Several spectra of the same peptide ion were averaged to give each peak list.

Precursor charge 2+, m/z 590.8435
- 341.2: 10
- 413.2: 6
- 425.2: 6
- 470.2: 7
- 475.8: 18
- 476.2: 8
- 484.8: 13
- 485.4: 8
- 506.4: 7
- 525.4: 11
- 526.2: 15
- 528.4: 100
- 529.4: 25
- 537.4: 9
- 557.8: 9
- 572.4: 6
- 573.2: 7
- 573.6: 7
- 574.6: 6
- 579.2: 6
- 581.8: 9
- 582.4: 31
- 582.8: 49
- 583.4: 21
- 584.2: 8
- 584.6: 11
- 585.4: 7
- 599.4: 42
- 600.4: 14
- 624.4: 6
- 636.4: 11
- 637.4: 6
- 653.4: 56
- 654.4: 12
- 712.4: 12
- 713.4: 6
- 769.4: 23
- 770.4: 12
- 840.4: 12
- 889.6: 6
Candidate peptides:
- LVQAGLAPAANR	confident, 99%
Modifications: none
Share of listed intensity explained: 65%
Order not shown by the fragments: L1-V2, P8-R12
Peak identities:
- 528.4: y5
- 599.4: y6
- 712.4: y7
- 769.4: y8
- 840.4: y9
- 484.8: y10++
- 341.2: b3
- 653.4: b7
- 413.2: y4-H2O
- 636.4: b7-NH3
- 581.8: precursor-H2O++
- 582.8: precursor-NH3++
- 529.4: y5 M+1
- 600.4: y6 M+1
- 637.4: b7-NH3 M+1
- 654.4: b7 M+1
- 713.4: y7 M+1
- 770.4: y8 M+1

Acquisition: Derived from Danio rerio. The experiment used CID for fragmentation. Expect fragment mass errors of up to 0.5 m/z.